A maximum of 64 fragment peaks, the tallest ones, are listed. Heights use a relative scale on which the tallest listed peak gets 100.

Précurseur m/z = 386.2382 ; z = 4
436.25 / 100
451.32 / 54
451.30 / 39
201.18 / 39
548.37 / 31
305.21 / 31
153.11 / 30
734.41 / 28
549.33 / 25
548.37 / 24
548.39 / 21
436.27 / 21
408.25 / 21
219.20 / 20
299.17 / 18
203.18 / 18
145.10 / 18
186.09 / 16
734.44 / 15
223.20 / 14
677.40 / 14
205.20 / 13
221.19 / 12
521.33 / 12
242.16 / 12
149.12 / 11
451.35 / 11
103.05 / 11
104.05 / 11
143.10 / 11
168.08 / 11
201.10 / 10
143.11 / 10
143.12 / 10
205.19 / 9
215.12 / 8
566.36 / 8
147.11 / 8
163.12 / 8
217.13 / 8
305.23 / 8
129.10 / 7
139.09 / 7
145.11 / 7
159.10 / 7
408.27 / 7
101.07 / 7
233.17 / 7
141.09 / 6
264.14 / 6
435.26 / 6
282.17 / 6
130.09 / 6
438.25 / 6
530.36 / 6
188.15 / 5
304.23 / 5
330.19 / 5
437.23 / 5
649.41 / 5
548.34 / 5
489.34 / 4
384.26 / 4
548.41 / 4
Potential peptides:
  [iTRAQ8plex]-MLQGIFPK[iTRAQ8plex], almost certain, 99%
Mods: an iTRAQ 8-plex tag on the N-terminus and an iTRAQ 8-plex tag on K8 | Theoretical neutral mass: 1540.9261 Da | Cleavages seen: 6 of 7 | Measured neutral mass: 1540.924 Da | Order not fixed by the main ion series: I5-F6
Fragment annotation: 101.07 = imm(Q), 104.05 = imm(M), 305.21 = tag ion, 408.25 = a1, 436.25 = b1, 451.32 = y1, 530.36 = y2-H2O, 548.37 = y2, 549.33 = b2, 649.41 = a3, 677.40 = b3, 734.41 = b4

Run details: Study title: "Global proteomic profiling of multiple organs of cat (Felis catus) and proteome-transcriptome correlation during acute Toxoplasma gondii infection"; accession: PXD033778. Source species: Felis catus. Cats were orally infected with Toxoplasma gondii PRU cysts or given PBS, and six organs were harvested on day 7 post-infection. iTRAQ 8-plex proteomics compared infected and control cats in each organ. Sample conditions: time: 7 days post-infection. Digestion: trypsin. MS/MS acquired on TripleTOF 5600.